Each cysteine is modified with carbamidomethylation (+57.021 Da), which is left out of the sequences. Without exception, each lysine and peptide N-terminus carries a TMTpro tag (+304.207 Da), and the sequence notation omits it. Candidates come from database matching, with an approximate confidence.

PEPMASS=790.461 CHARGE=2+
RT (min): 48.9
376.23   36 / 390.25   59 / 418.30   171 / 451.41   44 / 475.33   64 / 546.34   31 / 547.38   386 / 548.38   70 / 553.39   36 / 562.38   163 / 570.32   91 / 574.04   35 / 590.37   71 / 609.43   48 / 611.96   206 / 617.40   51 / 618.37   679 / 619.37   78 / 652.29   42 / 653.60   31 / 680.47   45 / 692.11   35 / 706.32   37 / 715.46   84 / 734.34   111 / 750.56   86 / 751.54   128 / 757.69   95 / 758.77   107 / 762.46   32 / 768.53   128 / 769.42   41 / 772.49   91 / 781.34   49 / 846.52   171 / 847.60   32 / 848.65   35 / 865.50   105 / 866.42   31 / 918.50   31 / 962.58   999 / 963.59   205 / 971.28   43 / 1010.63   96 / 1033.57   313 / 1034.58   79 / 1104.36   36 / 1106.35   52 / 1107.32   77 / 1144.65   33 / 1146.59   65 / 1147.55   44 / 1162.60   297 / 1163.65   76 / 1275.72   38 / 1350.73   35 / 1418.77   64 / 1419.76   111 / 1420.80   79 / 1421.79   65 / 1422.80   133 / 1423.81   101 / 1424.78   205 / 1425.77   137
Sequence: LEAPPPTPGQLR
Match probability: 0.99
Monoisotopic mass: 1578.9054 Da
Intensity explained: 59%
Bonds covered: 6 of 11
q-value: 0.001
Organism: Homo sapiens
Residues whose order the peaks leave open: P6-T7, P8-R12
Explained peaks:
376.23   36 <unassigned> / 390.25   59 <a1> / 418.30   171 <b1> / 451.41   44 <unassigned> / 475.33   64 <unassigned> / 546.34   31 <unassigned> / 547.38   386 <b2> / 548.38   70 <b2 13C> / 553.39   36 <y5-17> / 562.38   163 <unassigned> / 570.32   91 <y5> / 574.04   35 <unassigned> / 590.37   71 <a3> / 609.43   48 <unassigned> / 611.96   206 <unassigned> / 617.40   51 <unassigned> / 618.37   679 <b3> / 619.37   78 <b3 13C> / 652.29   42 <unassigned> / 653.60   31 <unassigned> / 680.47   45 <unassigned> / 692.11   35 <unassigned> / 706.32   37 <unassigned> / 715.46   84 <b4> / 734.34   111 <unassigned> / 750.56   86 <unassigned> / 751.54   128 <unassigned> / 757.69   95 <unassigned> / 758.77   107 <unassigned> / 762.46   32 <unassigned> / 768.53   128 <y7> / 769.42   41 <y7 13C> / 772.49   91 <unassigned> / 781.34   49 <unassigned> / 846.52   171 <unassigned> / 847.60   32 <unassigned> / 848.65   35 <unassigned> / 865.50   105 <y8> / 866.42   31 <y8 13C> / 918.50   31 <unassigned> / 962.58   999 <y9> / 963.59   205 <y9 13C> / 971.28   43 <unassigned> / 1010.63   96 <b7> / 1033.57   313 <y10> / 1034.58   79 <y10 13C> / 1104.36   36 <unassigned> / 1106.35   52 <unassigned> / 1107.32   77 <unassigned> / 1144.65   33 <y11-18> / 1146.59   65 <b9-18> / 1147.55   44 <b9-18 13C> / 1162.60   297 <y11> / 1163.65   76 <y11 13C> / 1275.72   38 <b10-17> / 1350.73   35 <unassigned> / 1418.77   64 <unassigned> / 1419.76   111 <unassigned> / 1420.80   79 <unassigned> / 1421.79   65 <unassigned> / 1422.80   133 <unassigned> / 1423.81   101 <unassigned> / 1424.78   205 <unassigned> / 1425.77   137 <unassigned>

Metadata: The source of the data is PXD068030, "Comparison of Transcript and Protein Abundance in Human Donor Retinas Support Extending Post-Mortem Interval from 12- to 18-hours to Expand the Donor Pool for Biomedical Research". Sample: Homo sapiens. Sample details: material: retina (macular punch inferior to fovea); mixed in multiplex: post-mortem interval 12 h and 18 h, 7 donors; fraction: high pH fraction 21% acetonitrile. The digestion used trypsin. Data were collected with CID fragmentation on Orbitrap Eclipse. Fragment tolerance: 0.5 m/z.